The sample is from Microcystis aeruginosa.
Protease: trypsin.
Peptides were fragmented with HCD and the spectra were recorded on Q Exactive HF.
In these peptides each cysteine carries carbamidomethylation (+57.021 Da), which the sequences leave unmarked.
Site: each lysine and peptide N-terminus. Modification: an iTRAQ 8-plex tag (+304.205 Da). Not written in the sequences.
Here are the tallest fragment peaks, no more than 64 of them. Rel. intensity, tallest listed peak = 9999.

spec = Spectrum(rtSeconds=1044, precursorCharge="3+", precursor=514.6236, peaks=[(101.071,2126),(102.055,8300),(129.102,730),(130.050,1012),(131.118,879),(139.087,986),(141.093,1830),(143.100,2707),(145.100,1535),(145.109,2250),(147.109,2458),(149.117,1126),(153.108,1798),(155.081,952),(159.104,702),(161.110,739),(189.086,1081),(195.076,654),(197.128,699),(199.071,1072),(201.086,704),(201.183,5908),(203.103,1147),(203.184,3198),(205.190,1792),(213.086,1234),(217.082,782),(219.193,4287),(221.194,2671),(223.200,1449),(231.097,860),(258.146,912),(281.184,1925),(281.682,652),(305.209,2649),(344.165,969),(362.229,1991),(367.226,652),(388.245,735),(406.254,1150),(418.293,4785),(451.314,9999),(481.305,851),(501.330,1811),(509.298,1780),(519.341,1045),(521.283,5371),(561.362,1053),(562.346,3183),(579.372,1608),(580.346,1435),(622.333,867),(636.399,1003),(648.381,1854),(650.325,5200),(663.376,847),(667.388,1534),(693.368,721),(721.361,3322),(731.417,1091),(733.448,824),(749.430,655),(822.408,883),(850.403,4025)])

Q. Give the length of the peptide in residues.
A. Length: 8 residues.

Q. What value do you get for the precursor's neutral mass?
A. In daltons, 1540.849, from (m/z − 1.00728) × 3.

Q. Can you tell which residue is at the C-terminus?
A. The residue is lysine (K).

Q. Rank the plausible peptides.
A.
#1 TDEAELQK (prob. 0.99)

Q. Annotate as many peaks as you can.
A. 101.071 -> immonium Q, 102.055 -> immonium E, 305.209 -> whole tag, 406.254 -> b1, 451.314 -> y1, 521.283 -> b2, 561.362 -> y2-H2O, 562.346 -> y2-NH3, 579.372 -> y2, 622.333 -> a3, 650.325 -> b3, 693.368 -> a4, 721.361 -> b4, 822.408 -> a5, 850.403 -> b5